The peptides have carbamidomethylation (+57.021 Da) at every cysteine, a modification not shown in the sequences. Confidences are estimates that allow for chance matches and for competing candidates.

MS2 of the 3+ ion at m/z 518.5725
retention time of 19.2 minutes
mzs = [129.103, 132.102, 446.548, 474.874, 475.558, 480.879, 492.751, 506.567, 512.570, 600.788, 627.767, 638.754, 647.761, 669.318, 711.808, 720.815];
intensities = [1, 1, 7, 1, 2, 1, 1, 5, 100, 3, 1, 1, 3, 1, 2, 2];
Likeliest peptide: ESHTDCEHQVAKL
Assignment confidence: very likely
Mods: only the fixed ones
Chemical formula: C63H100N20O24S
Theoretical neutral mass: 1552.6940 Da
Residues the ladder does not order: T4-D5, C6-A11
Peak assignments: y1 at 132.10, y8^2 at 492.75, y10^2 at 600.79, y11^2 at 669.32, y11^3 at 446.55, y12^3 at 475.56, b11^2 at 647.76, b12^2 at 711.81, b11-H2O^2 at 638.75, precursor-H2O^3 at 512.57

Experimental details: Peptides were fragmented with HCD. Source: synthetic peptides.